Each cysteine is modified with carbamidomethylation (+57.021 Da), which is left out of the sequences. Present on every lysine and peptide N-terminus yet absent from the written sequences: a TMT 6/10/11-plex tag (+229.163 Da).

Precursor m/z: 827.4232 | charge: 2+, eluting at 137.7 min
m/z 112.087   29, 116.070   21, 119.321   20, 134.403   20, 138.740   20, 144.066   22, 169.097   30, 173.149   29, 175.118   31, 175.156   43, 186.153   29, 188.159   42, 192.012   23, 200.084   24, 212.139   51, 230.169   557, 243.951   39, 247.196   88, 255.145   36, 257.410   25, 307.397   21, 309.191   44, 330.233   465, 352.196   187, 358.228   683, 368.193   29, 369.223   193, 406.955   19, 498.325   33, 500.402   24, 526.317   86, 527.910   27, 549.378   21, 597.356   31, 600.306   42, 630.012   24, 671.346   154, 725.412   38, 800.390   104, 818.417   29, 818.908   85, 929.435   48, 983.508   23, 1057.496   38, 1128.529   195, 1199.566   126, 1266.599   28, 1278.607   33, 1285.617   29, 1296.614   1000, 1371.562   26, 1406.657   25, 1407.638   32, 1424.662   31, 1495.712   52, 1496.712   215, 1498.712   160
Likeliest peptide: QPAAGAEEAGSSPPR
Estimated confidence: 0.99
Other candidates: none
Modifications: only the fixed ones
Chemical formula: C66[13C]4H113N20[15N]O25
Monoisotopic mass: 1652.8321 Da
Precursor mass error: -0.2 ppm
Share of listed intensity explained: 78%
Bond coverage: 10 of 14
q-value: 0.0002
From protein: Flagellar associated protein (CHLRE_12g497450v5, A0A2K3D3H6)
Residues: 485-499
Species: Chlamydomonas reinhardtii
Observed mass: 1652.832 Da
Order taken from the database: G5-A6, G10-S12
Peak assignments:
m/z 112.087   29 R-NH3 immonium, 116.070   21 n/a, 119.321   20 n/a, 134.403   20 n/a, 138.740   20 n/a, 144.066   22 n/a, 169.097   30 internal-PA, 173.149   29 n/a, 175.118   31 y1, 175.156   43 n/a, 186.153   29 n/a, 188.159   42 n/a, 192.012   23 n/a, 200.084   24 n/a, 212.139   51 n/a, 230.169   557 whole tag, 243.951   39 n/a, 247.196   88 n/a, 255.145   36 y2-NH3, 257.410   25 n/a, 307.397   21 n/a, 309.191   44 n/a, 330.233   465 a1, 352.196   187 y3-NH3, 358.228   683 b1, 368.193   29 internal-PAAGA, 369.223   193 y3, 406.955   19 n/a, 498.325   33 a3, 500.402   24 n/a, 526.317   86 b3, 527.910   27 n/a, 549.378   21 n/a, 597.356   31 b4, 600.306   42 y6, 630.012   24 n/a, 671.346   154 y7, 725.412   38 b6, 800.390   104 y8, 818.417   29 precursor-H2O^2+, 818.908   85 precursor-NH3^2+, 929.435   48 y9, 983.508   23 b8, 1057.496   38 y11, 1128.529   195 y12, 1199.566   126 y13, 1266.599   28 n/a, 1278.607   33 y14-H2O, 1285.617   29 b12, 1296.614   1000 y14, 1371.562   26 n/a, 1406.657   25 n/a, 1407.638   32 n/a, 1424.662   31 n/a, 1495.712   52 n/a, 1496.712   215 n/a, 1498.712   160 n/a

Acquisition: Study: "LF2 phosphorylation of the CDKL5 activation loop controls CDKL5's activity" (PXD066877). Sample species: Chlamydomonas reinhardtii. The sample: method: TMT 6-plex, Q Exactive Plus. Cleaved with trypsin. Fragmentation type: HCD.